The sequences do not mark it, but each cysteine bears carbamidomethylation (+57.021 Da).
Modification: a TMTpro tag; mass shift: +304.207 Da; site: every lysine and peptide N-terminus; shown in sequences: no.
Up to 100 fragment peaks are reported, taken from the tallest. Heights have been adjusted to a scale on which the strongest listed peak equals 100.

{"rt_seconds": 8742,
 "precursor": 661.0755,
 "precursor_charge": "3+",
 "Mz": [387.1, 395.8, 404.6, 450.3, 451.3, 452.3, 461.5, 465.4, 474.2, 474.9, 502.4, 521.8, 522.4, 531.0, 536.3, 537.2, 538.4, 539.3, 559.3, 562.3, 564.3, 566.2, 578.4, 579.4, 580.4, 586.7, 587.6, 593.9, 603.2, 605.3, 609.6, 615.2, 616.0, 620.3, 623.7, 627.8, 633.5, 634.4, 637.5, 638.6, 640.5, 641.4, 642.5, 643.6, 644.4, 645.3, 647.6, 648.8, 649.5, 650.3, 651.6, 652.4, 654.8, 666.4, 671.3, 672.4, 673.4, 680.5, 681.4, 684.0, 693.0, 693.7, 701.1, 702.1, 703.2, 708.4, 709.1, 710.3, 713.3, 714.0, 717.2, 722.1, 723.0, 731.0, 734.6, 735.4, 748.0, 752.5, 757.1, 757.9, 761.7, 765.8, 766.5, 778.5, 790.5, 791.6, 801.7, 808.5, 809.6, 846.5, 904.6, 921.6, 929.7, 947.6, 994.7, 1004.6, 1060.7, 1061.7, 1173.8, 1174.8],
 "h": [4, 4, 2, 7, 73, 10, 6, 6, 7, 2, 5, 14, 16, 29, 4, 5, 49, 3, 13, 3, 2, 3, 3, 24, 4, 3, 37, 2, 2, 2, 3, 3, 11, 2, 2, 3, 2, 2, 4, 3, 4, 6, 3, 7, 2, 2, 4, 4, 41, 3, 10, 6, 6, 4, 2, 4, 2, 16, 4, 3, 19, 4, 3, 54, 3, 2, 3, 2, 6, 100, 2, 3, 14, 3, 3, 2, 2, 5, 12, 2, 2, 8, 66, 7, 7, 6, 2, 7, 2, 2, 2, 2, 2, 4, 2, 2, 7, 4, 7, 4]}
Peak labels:
y1	451.3
y2	579.4
y3	680.5
y4	808.5
y5	921.6
b6	947.6
b7	1060.7
b7²⁺	531.0
b8	1173.8
b8²⁺	587.6
b9²⁺	651.6
b10²⁺	702.1
b11²⁺	765.8
y4-H2O	790.5
y7-H2O²⁺	559.3
b7-H2O²⁺	521.8
b10-H2O²⁺	693.0
b11-H2O²⁺	757.1
y1 M+1	452.3
y2 M+1	580.4
y3 M+1	681.4
y4 M+1	809.6
b7 M+1	1061.7
b8 M+1	1174.8
Matches:
1) VSLLETLLQTQK	0.99
Elemental formula: C77[13C]14H159N17[15N]4O26
Theoretical neutral mass: 1980.2116 Da
Error: -3.5 ppm
Matched intensity: 41%
Cleavages seen: 6 of 11
Protein's organism: Homo sapiens
Observed mass: 1980.205 Da
Residues the ladder does not order: V1-T6

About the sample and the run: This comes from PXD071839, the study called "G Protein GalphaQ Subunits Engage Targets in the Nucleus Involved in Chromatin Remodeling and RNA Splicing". The specimen is from Homo sapiens. The sample: strain: HEK293A; material: cells; extract: streptavidin pulldown of biotinylated proteins; multiplexed conditions: Galphaq(Q209L)-TurboID, Galphaq(wild type)-TurboID, TurboID-CaaX control. Peptides were produced with trypsin as the protease. Measured on Orbitrap Fusion (CID). Fragment masses are of low resolution, good to about 0.5 m/z.